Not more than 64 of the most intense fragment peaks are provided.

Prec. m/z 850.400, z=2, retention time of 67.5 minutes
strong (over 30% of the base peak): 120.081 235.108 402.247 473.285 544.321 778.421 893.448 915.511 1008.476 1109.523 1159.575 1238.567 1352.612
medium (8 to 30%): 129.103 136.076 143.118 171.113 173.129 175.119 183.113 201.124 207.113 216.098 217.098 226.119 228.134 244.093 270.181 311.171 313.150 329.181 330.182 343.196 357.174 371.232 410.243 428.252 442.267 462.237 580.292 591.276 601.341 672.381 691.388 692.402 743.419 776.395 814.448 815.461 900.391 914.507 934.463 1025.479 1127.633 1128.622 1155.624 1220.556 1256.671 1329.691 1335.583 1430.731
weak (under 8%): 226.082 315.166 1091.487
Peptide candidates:
1. FSLNETDDSFAAGGIR	near certain
Modified residues: none
Calculated mass: 1698.7849 Da
Cleavages seen: 12 of 15
Protein match: Serine/threonine-protein phosphatase (PP, D8LS29)
Precursor neutral mass: 1698.785 Da
Annotated peaks: {"1109.523": "y11", "1008.476": "y10", "1352.612": "y13", "778.421": "y8", "120.081": "imm F", "1238.567": "y12", "235.108": "b2", "893.448": "y9", "544.321": "y6", "402.247": "y4", "473.285": "y5", "330.182": "b3-H2O", "207.113": "a2", "175.119": "y1", "244.093": "int NE", "228.134": "int LN", "691.388": "y7", "201.124": "int SL", "173.129": "int SL-CO", "217.098": "b2-H2O", "1220.556": "y12-H2O", "1335.583": "y13-NH3", "591.276": "b5", "216.098": "int NE-CO", "183.113": "int SL-H2O", "462.237": "b4", "226.082": "int NE-H2O", "315.166": "int SLN"}
Likely interfering peptide: AVVTGLPQSASWQDLK, charge 2, m/z 850.45; its peaks: b2 171.113, b3 270.181, b4 371.232, b5 428.252, y6 776.395, y8 934.463, y10 1159.575, y13 1430.731

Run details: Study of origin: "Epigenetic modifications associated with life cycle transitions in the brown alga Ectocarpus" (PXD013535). organism=Ectocarpus siliculosus. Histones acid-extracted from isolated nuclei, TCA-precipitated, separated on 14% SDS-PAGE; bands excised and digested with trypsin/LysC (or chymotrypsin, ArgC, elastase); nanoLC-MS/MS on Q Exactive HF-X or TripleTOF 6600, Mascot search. The sample: strain: Ec32; material: histones from isolated nuclei; extract: acid-extracted histones, SDS-PAGE gel band, protease digest. Protease: trypsin. For these measurements the instrument was Q Exactive HF-X and fragmentation was done by HCD.